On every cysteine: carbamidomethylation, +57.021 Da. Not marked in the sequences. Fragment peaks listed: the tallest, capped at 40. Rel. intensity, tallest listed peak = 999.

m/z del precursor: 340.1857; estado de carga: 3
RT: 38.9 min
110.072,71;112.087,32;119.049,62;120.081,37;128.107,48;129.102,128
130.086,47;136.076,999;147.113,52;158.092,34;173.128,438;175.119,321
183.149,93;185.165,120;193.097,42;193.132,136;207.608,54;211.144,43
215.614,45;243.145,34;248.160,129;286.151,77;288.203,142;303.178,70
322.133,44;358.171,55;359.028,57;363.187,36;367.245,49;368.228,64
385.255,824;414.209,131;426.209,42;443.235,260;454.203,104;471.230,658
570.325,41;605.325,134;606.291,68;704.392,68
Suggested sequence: REQGYPIR, probability 0.99
Mods: none
Chemical formula: C44H71N15O13
Calculated mass: 1017.5356 Da
Mass error: -0.3 ppm
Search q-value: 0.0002
Precursor neutral mass: 1017.535 Da
Labelled peaks:
- imm. Y, 136.08
- y3, 385.26
- b4, 471.23
- y1, 175.12
- a4, 443.24
- y2, 288.20
- y3^2, 193.13
- b3, 414.21
- b4-NH3, 454.20
- PI-CO internal, 183.15
- b2, 286.15
- y3-NH3, 368.23
- b3^2, 207.61
- y3-H2O, 367.25
- PI internal, 211.14
- y1-NH3, 158.09
- imm. R-NH3, 112.09

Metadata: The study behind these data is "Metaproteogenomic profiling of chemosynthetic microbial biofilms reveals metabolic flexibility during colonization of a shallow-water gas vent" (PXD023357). Sample details: organism: microbial mat metagenome (Epsilon- and Gammaproteobacteria); material: filamentous microbial biofilm; setting: shallow-water marine gas vent, about 3 m depth; extract: total protein, Laemmli buffer and urea, in-gel trypsin digest; method: label-free nanoLC-MS/MS, C18, Q Exactive HF, data-dependent acquisition. Peptides were generated by digestion with trypsin.